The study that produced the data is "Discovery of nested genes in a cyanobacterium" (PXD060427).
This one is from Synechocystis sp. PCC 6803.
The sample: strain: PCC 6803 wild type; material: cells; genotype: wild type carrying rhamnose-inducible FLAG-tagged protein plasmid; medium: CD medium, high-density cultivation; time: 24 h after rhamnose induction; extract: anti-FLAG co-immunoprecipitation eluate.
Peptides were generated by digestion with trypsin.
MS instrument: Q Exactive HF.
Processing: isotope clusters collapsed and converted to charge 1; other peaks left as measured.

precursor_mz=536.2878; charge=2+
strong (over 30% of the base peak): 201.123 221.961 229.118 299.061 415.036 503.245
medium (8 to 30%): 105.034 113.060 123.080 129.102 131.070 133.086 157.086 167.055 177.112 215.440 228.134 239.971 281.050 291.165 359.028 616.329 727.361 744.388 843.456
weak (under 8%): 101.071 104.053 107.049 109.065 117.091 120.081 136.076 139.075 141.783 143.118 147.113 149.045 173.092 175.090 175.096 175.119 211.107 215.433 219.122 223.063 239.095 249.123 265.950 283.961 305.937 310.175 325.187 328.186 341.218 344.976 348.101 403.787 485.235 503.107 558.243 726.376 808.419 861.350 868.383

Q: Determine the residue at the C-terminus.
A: Lysine, i.e. K.

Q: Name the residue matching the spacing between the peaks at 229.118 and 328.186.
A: The residue mass of valine (V) is 99.068, which matches the gap of 99.068.

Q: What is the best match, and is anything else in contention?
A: DLVQLPDGSK - 99%

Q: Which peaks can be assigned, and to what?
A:
101.071,Q immonium
129.102,y1-H2O
147.113,y1
201.123,a2
211.107,b2-H2O
229.118,b2
291.165,y3
310.175,b3-H2O
328.186,b3
341.218,int LVQ
485.235,y5-H2O
503.245,y5
616.329,y6
726.376,y7-H2O
727.361,y7-NH3
744.388,y7
843.456,y8